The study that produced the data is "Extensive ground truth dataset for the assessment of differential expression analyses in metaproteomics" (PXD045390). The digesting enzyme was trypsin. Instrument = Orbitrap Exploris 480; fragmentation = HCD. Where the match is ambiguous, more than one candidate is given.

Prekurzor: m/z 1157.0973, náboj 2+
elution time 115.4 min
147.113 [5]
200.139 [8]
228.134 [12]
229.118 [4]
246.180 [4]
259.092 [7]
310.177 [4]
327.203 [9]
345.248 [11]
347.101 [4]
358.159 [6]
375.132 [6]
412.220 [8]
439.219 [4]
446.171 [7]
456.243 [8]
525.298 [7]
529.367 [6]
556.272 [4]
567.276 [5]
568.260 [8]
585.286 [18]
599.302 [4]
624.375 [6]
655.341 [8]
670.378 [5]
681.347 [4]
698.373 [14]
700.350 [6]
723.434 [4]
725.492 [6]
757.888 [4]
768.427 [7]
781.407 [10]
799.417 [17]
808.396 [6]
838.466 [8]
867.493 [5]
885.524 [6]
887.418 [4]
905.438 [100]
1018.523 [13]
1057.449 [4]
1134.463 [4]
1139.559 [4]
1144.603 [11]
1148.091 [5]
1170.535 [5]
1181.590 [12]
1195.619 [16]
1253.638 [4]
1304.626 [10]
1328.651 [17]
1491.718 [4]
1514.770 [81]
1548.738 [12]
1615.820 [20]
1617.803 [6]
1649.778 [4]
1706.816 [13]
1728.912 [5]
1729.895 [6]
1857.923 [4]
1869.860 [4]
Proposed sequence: QVVEELTPLC[+57.0215]GSDC[+57.0215]PVAIVVK
Match confidence: 99%
Calculated monoisotopic mass: 2312.1756 Da; Precursor error: +1.9 ppm; Backbone bonds with an ion: 14 of 20; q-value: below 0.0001; Protein match: Precorrin-4 c(11)-methyltransferase (cobM, Q1M5B0); Position in protein: 172-192; Taxon: Rhizobium johnstonii; Measured neutral mass: 2312.180 Da
Ions assigned:
147.113 y(1)
246.180 y(2)
345.248 y(3)
529.367 y(5)
725.492 y(7)
885.524 y(8)
1144.603 y(11)
1304.626 y(12)
1514.770 y(14)
757.888 y(14)(2+)
1615.820 y(15)
1728.912 y(16)
1857.923 y(17)
228.134 b(2)
327.203 b(3)
456.243 b(4)
585.286 b(5)
698.373 b(6)
799.417 b(7)
700.350 y(13)-H2O(2+)
310.177 b(3)-NH3
439.219 b(4)-NH3
567.276 b(5)-H2O
568.260 b(5)-NH3
681.347 b(6)-NH3
781.407 b(7)-H2O
200.139 a(2)
670.378 a(6)
1148.091 parent-H2O(2+)
229.118 int VE
259.092 int EE
358.159 int VEE
Probably mixed in: VC[+57.0215]DAYGTGYFYIPGTETC[+57.0215]LK/2 at m/z 1158.02, with b(3) 375.132, b(4) 446.171, y(8) 905.438, y(9) 1018.523, b(10) 1134.463, y(10) 1181.590, y(11) 1328.651, y(12) 1491.718, y(13) 1548.738, y(14) 1649.778, y(15) 1706.816, y(16) 1869.860